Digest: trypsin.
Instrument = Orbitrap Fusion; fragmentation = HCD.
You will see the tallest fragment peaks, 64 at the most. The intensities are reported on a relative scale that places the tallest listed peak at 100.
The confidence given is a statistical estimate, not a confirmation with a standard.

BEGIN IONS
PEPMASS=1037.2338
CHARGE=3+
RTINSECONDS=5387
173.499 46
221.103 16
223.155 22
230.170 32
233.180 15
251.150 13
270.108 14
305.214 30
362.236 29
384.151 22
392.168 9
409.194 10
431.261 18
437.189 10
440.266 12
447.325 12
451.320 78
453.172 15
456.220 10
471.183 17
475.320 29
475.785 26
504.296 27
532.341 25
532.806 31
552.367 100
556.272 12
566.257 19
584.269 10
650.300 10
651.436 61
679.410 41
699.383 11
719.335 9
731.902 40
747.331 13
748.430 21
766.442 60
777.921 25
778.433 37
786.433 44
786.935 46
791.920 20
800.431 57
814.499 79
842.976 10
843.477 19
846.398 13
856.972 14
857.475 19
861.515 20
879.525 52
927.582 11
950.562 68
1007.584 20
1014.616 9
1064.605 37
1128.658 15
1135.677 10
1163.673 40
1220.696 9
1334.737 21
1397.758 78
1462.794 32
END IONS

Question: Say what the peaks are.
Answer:
mz,ion
451.320,y1
552.367,y2
651.436,y3
814.499,y4
927.582,y5
1014.616,y6
1128.658,y7
1397.758,y10
699.383,y10++
362.236,b1
475.320,b2
532.341,b3
679.410,b4
766.442,b5
879.525,b6
950.562,b7
1007.584,b8
1064.605,b9
1163.673,b10
1220.696,b11
1334.737,b12
1462.794,b13
800.431,b14++
856.972,b15++
748.430,b5-H2O
861.515,b6-H2O
791.920,b14-NH3++
447.325,a2
1135.677,a10
223.155,internal HI-CO
251.150,internal HI
270.108,internal PGD
384.151,internal PGDN
437.189,internal GNQH
471.183,internal PGDNS
584.269,internal PGDNSI
305.214,tag ion
857.475,b15++ M+1

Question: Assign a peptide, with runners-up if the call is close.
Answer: (tmtpro)-GLGFSIAGGVGNQHIPGDNSIYVTK(tmtpro) - confident, 99%